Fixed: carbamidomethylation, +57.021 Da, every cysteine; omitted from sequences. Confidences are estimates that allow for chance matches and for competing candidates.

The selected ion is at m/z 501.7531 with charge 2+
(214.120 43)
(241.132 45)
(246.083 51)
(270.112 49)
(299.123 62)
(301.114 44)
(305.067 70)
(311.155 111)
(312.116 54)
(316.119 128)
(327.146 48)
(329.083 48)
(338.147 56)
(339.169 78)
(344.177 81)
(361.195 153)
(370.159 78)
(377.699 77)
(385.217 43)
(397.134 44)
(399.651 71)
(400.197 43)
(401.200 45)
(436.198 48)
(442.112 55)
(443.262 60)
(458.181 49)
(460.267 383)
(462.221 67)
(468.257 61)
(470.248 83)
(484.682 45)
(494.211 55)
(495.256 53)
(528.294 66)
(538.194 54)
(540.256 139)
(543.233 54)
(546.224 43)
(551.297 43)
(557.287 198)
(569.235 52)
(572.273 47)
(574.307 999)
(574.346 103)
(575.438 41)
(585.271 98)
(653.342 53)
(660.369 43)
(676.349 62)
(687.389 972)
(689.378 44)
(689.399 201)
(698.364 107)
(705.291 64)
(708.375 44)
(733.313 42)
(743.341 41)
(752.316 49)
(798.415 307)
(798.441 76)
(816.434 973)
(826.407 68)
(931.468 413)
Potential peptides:
1) ADELNVWR, 99%
PTMs: none
Elemental formula: C44H67N13O14
Calculated mass: 1001.4930 Da
Precursor error: -1.4 ppm
Share of listed intensity explained: 59%
Bonds covered: 6 of 7
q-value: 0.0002
Source protein: Pentraxin family member (LOC116063851, A0A8D0CUH9)
Residues: 75-82
Neutral mass: 1001.492 Da
Order not fixed by the main ion series: W7-R8
Fragment assignments:
316.119: b3
344.177: y2-NH3
361.195: y2
400.197: internal NVW
460.267: y3
543.233: b5
557.287: y4-NH3
574.307: y4
687.389: y5
798.415: y6-H2O
816.434: y6
931.468: y7

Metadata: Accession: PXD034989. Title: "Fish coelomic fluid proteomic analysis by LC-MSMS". The digest was prepared with trypsin. The experiment used timsTOF Pro as its mass spectrometer.